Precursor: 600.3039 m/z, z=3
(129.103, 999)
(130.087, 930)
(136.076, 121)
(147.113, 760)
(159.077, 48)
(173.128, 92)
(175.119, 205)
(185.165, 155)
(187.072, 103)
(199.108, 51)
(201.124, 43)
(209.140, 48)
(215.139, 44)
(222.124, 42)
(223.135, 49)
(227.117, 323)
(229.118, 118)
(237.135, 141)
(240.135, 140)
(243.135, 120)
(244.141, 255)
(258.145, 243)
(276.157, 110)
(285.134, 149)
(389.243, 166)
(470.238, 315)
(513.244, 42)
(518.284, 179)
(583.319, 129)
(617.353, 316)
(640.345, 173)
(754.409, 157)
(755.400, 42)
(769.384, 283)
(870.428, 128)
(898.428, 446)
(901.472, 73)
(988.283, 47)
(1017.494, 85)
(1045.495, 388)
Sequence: SRPEIGEEFHVELEK - very strong
Modified residues: none; Chemical formula: C79H123N21O27; Mass error: +0.1 ppm; Matched intensity: 88%; From protein: Pyruvate carboxylase (SMACR_05967, A0A8S8ZUM7); Protein positions: 1009-1023; Species: Sordaria macrospora; Residues whose order the peaks leave open: S1-R2, P3-E4
Matched peaks: y1 at 147.113; y2 at 276.157; y3 at 389.243; y4 at 518.284; y5 at 617.353; y6 at 754.409; y7 at 901.472; b2 at 244.141; b4 at 470.238; b5 at 583.319; b6 at 640.345; b7 at 769.384; b8 at 898.428; b9 at 1045.495; y1-H2O at 129.103; y1-NH3 at 130.087; y2-H2O at 258.145; b2-NH3 at 227.117; a8 at 870.428; GE-CO internal at 159.077; GE internal at 187.072; VE-CO internal at 201.124; HV-CO internal at 209.140; EI-CO internal at 215.139; VE internal at 229.118; HV internal at 237.135; EI internal at 243.135; FH internal at 285.134; EFHV internal at 513.244

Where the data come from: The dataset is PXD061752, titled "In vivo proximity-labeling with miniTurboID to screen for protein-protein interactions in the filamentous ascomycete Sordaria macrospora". Organism of origin: Sordaria macrospora. Sample details: material: mycelium, biotin affinity-enriched proteins; medium: Biomalt maize medium. The digesting enzyme was trypsin. Instrument for these spectra: Q Exactive HF. Note that fragments of known charge are reported as if singly charged.